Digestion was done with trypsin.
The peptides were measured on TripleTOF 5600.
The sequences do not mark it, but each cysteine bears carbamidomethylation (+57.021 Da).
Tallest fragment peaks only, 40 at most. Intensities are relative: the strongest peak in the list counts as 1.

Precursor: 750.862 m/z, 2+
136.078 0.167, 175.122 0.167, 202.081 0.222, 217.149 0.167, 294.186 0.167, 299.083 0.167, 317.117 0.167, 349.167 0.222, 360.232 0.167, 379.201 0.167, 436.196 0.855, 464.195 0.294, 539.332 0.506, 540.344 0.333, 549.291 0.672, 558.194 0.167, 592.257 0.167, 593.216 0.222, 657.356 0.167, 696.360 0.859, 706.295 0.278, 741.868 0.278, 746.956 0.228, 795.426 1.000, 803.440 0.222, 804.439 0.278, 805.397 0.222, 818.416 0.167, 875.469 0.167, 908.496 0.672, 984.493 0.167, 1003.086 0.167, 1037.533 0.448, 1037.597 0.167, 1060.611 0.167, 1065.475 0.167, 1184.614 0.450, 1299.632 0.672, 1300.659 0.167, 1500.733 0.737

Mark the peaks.
- 202.08: b2
- 349.17: y3
- 436.20: y4
- 549.29: y5
- 593.22: b5
- 696.36: y6
- 706.30: b6
- 741.87: precursor-H2O++
- 795.43: y7
- 908.50: y8
- 1037.53: y9
- 1184.61: y10
- 1299.63: y11

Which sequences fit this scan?
NSDFEIVFISSDK [99%]